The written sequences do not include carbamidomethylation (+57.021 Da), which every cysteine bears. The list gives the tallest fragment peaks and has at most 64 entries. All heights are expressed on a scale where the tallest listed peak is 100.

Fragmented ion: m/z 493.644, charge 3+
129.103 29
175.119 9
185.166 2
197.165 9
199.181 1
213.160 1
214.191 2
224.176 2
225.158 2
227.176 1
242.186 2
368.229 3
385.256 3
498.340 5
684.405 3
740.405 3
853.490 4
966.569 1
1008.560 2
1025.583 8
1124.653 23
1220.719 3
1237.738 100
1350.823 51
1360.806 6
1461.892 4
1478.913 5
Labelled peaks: 175.12 = y(1) +R, 385.26 = y(3) +PI, 498.34 = y(4) +I, 684.41 = y(6) +GE, 1025.58 = y(9) +ANR, 1124.65 = y(10) +V, 1237.74 = y(11) +L, 1350.82 = y(12) +I, 242.19 = b(2) +KI, 368.23 = y(3)-NH3, 1008.56 = y(9)-NH3, 1220.72 = y(11)-NH3, 224.18 = b(2)-H2O, 225.16 = b(2)-NH3, 214.19 = a(2), 1478.91 = parent, 185.17 = internal LV-CO, 199.18 = internal IL-CO, 213.16 = internal LV, 227.18 = internal IL
ID: KILVANRGEIPIR, probability 0.99
PTMs: none; Formula: C66H119N21O17; Explained intensity: 80%; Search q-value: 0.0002; Neutral mass: 1477.910 Da

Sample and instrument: In terms of species, the sample is from Verticillium dahliae JR2. Sample details: strain: JR2; material: mycelium; medium: simulated xylem medium; time: 2 days; extract: GFP pull-down eluate. The digestion used trypsin. Instrument | Q Exactive HF. Charge deconvolution was applied to those fragments whose charge was readable.